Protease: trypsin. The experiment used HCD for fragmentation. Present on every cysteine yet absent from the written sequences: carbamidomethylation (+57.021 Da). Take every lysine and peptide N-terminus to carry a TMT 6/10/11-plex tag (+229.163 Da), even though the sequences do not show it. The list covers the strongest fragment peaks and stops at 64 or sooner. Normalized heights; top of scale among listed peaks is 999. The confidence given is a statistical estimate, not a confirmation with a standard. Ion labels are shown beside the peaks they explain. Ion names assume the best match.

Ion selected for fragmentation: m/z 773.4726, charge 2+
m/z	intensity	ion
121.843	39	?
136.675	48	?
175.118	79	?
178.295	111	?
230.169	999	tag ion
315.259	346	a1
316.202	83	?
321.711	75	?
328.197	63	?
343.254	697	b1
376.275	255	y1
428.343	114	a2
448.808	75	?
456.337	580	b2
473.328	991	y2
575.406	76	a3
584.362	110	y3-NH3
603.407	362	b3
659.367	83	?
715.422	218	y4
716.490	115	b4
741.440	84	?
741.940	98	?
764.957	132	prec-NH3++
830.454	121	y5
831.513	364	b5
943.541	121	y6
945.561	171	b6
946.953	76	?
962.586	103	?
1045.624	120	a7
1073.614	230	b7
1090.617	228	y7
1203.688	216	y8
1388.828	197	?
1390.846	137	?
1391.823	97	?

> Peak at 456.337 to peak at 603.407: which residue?
The interval measures 147.070 and matches phenylalanine (F), residue mass 147.068.

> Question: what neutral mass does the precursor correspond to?
Taking the proton mass 1.00728 off the m/z and then multiplying by 2 gives 1544.931 Da.

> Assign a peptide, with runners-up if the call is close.
  LIFIDNQPK 99%

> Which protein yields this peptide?
Contactin-associated protein-like 5 (CNTNAP5, Q8WYK1, Homo sapiens), residues 515 to 523; it is shared, with other genes numbering 3.

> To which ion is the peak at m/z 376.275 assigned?
The signal at m/z 376.275 corresponds to y1, namely the last residue (K), charge 1+.